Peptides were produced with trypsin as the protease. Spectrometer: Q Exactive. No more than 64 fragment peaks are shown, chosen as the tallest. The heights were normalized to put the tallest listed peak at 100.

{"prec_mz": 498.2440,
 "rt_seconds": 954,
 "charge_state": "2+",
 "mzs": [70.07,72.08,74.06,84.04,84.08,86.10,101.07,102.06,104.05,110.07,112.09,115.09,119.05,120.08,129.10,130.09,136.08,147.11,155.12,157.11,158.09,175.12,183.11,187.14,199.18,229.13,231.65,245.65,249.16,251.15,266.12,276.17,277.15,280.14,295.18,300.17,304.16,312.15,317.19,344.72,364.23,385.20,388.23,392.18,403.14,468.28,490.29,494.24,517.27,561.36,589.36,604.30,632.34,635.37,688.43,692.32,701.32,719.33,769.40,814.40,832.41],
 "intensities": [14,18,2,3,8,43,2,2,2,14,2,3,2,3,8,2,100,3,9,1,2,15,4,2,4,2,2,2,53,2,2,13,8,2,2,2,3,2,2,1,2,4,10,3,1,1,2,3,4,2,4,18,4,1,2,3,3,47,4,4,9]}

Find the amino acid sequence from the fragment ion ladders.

With m/z 498.2440 and charge 2+, the precursor has a neutral mass of 994.473 Da.

y series, C-terminal residue first, counted from water plus a proton (19.018):
y1 175.12: +156.10 = R
y3 317.19: +142.07 = perhaps A + A
y4 388.23: +71.04 = A
y5 517.27: +129.04 = E
y6 604.30: +87.03 = S
y7 719.33: +115.03 = D
y8 832.41: +113.08 = L/I
MH+ exceeds the last y ion by 163.07, corresponding to Y

b series, reading in from the N-terminus, initial value a proton (1.007):
b2 277.15: +276.14 = a gap that could be L/I + Y
b3 392.18: +115.03 = D

That gives YLDSEA[gap 142.07]R; these steps do not settle the rest. Leu and Ile weigh the same, so both are written L.

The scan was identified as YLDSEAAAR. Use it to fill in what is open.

AA accounts for the 142.07 gap (calc. 142.074).
Peptide mass: 994.472 Da (calculated).

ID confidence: 99%
Peak labels: 136.08 imm(Y) | 249.16 a2 | 719.33 y7 | 86.10 imm(L/I) | 604.30 y6 | 175.12 y1 | 388.23 y4 | 832.41 y8 | 277.15 b2 | 517.27 y5 | 814.40 y8-H2O | 84.04 imm(E-H2O) | 701.32 y7-H2O | 392.18 b3 | 112.09 imm(R-NH3) | 158.09 y1-NH3 | 300.17 y3-NH3 | 102.06 imm(E) | 229.13 y2-NH3 | 317.19 y3 | 157.11 y1-H2O
Likely interfering peptide: HRPVVVITSNNEK (3+, m/z 498.28): 147.11 y1 | 490.29 b4 | 589.36 b5 | 688.43 b6 | 692.32 y6